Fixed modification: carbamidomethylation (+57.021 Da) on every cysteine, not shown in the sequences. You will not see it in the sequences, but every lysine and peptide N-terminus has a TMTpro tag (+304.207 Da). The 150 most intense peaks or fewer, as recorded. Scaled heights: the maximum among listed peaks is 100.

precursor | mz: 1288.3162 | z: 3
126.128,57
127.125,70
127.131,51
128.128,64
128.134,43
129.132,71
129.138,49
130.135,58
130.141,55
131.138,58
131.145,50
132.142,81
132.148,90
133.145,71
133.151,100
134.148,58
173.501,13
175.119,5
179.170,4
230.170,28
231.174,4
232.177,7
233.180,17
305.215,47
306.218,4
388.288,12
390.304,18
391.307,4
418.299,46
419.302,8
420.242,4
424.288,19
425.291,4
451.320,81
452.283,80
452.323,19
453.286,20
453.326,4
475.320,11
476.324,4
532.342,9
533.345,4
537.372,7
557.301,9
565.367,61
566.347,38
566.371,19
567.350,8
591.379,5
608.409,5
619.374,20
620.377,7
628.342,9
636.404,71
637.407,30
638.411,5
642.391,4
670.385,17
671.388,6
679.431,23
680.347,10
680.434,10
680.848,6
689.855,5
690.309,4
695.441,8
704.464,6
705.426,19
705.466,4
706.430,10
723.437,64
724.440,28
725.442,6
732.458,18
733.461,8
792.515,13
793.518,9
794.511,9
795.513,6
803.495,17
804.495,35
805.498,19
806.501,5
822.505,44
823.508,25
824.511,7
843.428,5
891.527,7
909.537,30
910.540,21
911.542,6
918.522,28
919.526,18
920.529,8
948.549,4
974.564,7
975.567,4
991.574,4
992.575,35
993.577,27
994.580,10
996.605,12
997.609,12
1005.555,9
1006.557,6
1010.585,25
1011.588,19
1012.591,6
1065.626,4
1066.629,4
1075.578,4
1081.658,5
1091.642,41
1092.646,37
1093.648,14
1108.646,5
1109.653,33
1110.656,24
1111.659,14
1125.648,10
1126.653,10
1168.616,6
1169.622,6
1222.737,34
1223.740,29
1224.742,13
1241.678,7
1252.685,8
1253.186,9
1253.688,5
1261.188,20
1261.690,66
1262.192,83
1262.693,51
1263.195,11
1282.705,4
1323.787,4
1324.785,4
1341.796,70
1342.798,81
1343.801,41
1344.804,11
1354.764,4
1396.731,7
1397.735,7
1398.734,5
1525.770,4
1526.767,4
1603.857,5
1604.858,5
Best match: DHLPPPGEETLILM[Oxidation]CGPPPMIQFACLPNLER
Match confidence: 0.85
Could also be: DHLPPPGEETLILMCGPPPM[Oxidation]IQFACLPNLER (0.05)
The site of the modification is ambiguous.
Modifications: oxidation on M14 | Chemical formula: C165[13C]7H273N41[15N]2O49S4 | Calculated monoisotopic mass: 3861.9251 Da | Precursor error: +0.4 ppm | Share of listed intensity explained: 35% | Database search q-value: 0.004 | Protein: NADH-cytochrome b5 reductase 3 (Cyb5r3, P20070) | Organism: Rattus norvegicus
Peak annotations for the first candidate:
reporter ion: 133.151
reporter ion: 132.148
reporter ion: 132.142
reporter ion: 129.132
reporter ion: 133.145
reporter ion: 127.125
reporter ion: 128.128
reporter ion: 130.135
reporter ion: 134.148
reporter ion: 131.138
reporter ion: 126.128
reporter ion: 130.141
reporter ion: 127.131
reporter ion: 131.145
reporter ion: 129.138
intact tag: 305.215
reporter ion: 128.134
b(3): 670.385
b(10)-H2O 2+: 680.347
b(2): 557.301
y(5): 628.342
b(10)-H2O 2+ iso1: 680.848
b(3) iso1: 671.388
b(12) iso1: 1604.858
y(14) 2+: 843.428
b(12): 1603.857
y(1): 175.119
a(3): 642.391
intact tag iso1: 306.218
b(1): 420.242

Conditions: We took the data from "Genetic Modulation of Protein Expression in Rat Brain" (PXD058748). Taxonomy: Rattus norvegicus. Sample details: material: whole brain. The proteins were cleaved with trypsin. Note that the data were acquired on Orbitrap Fusion with HCD fragmentation.